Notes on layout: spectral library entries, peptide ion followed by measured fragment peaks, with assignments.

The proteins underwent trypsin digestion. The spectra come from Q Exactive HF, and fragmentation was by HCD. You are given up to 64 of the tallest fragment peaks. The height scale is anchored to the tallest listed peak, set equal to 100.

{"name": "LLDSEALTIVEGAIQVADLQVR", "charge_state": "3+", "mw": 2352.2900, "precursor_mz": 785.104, "mz": [101.071, 102.055, 110.071, 120.081, 129.102, 136.075, 143.118, 147.112, 157.133, 158.092, 159.076, 159.091, 171.112, 173.128, 175.118, 183.112, 185.128, 185.164, 186.087, 187.071, 187.144, 197.128, 199.180, 200.138, 201.086, 201.123, 213.158, 215.138, 227.175, 228.134, 229.117, 233.164, 242.149, 257.160, 258.109, 261.157, 274.186, 286.138, 288.119, 334.138, 342.202, 357.177, 373.207, 402.246, 515.330, 516.233, 528.297, 629.311, 630.356, 701.391, 712.348, 800.460, 823.395, 825.432, 843.441, 911.498, 928.520, 938.509, 939.494, 1041.612, 1121.510, 1123.510, 1169.663, 1298.709], "intensity": [22, 22, 10, 100, 25, 35, 11, 11, 8, 13, 13, 8, 8, 14, 46, 8, 11, 13, 9, 18, 9, 9, 34, 8, 9, 23, 12, 10, 20, 15, 15, 13, 25, 12, 10, 8, 13, 15, 8, 11, 8, 11, 8, 12, 34, 11, 8, 11, 34, 68, 14, 51, 10, 22, 9, 19, 52, 13, 9, 16, 15, 10, 15, 11], "annotation": ["immonium Q", "immonium E", "", "", "", "", "int VA-CO", "", "int AL-CO", "y1-NH3", "int EG-CO", "", "int VA", "", "y1", "", "int AL", "int IV-CO", "", "int EG", "int LT-CO", "int LT-H2O", "a2", "int QV-CO", "int EA", "int LD-CO", "int IV", "int LT", "b2", "int QV", "int LD", "", "int IQ", "y2-NH3", "int EGA", "", "y2", "int VEG", "int SEA", "", "b3", "int DLQ", "", "y3", "y4", "", "", "b6", "y5", "y6", "", "y7", "", "b8-H2O", "b8", "y8-NH3", "y8", "b9-H2O", "", "y9", "", "", "y11", "y12"]}
Match probability: 0.99

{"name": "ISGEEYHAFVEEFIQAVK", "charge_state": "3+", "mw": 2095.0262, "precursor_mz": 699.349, "mz": [101.071, 102.055, 110.071, 120.081, 129.102, 130.086, 136.075, 143.117, 147.112, 157.133, 173.128, 175.119, 183.149, 185.128, 187.071, 200.102, 201.123, 209.103, 211.144, 223.107, 229.118, 233.164, 242.150, 246.180, 259.091, 274.102, 299.169, 301.128, 313.186, 316.112, 317.217, 403.145, 428.249, 445.275, 519.294, 558.360, 588.238, 601.318, 616.237, 675.272, 687.271, 703.265, 705.429, 709.376, 713.302, 774.300, 834.482, 862.436, 898.541, 921.370, 948.456, 963.513, 991.486, 991.976, 1020.440, 1062.597, 1104.574, 1201.618, 1209.646, 1278.513, 1280.702, 1417.747, 1425.596, 1538.670], "intensity": [19, 24, 50, 100, 47, 29, 23, 15, 51, 13, 97, 14, 26, 11, 19, 10, 62, 18, 14, 10, 10, 12, 14, 28, 14, 12, 11, 12, 11, 10, 34, 10, 14, 29, 10, 18, 10, 13, 11, 13, 15, 24, 16, 18, 10, 28, 15, 9, 12, 18, 24, 28, 25, 53, 16, 18, 10, 18, 36, 18, 30, 10, 16, 9], "annotation": ["immonium Q", "immonium E", "immonium H", "immonium F", "y1-H2O", "y1-NH3", "immonium Y", "", "y1", "", "a2", "", "", "", "int GE", "int QA", "b2", "int HA", "", "", "int VE", "", "int IQ", "y2", "int EE", "int SGE", "int QAV", "int YH", "int IQA", "int GEE", "y3", "int SGEE", "y4-NH3", "y4", "", "y5", "", "", "", "", "", "", "y6", "y12 2+", "", "", "", "", "", "", "y16 2+", "y8", "", "y17 2+", "", "", "", "", "y10", "", "", "y12", "", "b13"]}
Match probability: 0.99

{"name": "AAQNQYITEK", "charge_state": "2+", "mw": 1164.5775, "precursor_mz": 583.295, "mz": [101.071, 102.055, 110.071, 115.086, 127.086, 129.065, 129.102, 130.086, 136.075, 143.081, 143.118, 147.112, 148.060, 155.081, 160.107, 175.118, 181.060, 183.076, 197.127, 198.086, 200.102, 203.101, 207.078, 223.107, 225.098, 226.081, 231.096, 235.074, 240.134, 243.108, 248.159, 249.160, 258.144, 271.139, 276.154, 314.138, 337.111, 354.139, 359.192, 371.166, 377.201, 385.180, 406.171, 455.148, 472.177, 474.263, 489.211, 490.285, 494.738, 496.213, 500.178, 503.253, 517.201, 519.255, 621.331, 653.349, 715.401, 764.383, 781.405, 878.422, 895.447, 987.456, 1006.484, 1023.503], "intensity": [100, 7, 10, 75, 12, 5, 37, 30, 50, 48, 6, 56, 6, 6, 7, 15, 8, 9, 6, 12, 20, 6, 9, 5, 7, 23, 7, 8, 8, 34, 5, 6, 19, 9, 21, 6, 5, 29, 5, 6, 76, 5, 22, 7, 8, 6, 6, 25, 5, 5, 5, 16, 12, 6, 5, 27, 8, 10, 9, 6, 30, 6, 13, 8], "annotation": ["immonium Q", "immonium E", "", "a2", "", "", "y1-H2O", "y1-NH3", "immonium Y", "b2", "", "y1", "", "", "", "", "", "", "", "", "int AQ", "int TE-CO", "", "", "", "", "int TE", "", "", "int QN", "", "", "y2-H2O", "b3", "y2", "", "", "", "y3-H2O", "int QNQ", "y3", "b4", "int NQY", "", "", "", "", "y4", "", "b5-NH3", "", "y8-H2O 2+", "", "int NQYI", "", "y5", "", "y6-NH3", "y6", "y7-NH3", "y7", "", "y8-NH3", "y8"]}
Match probability: 0.99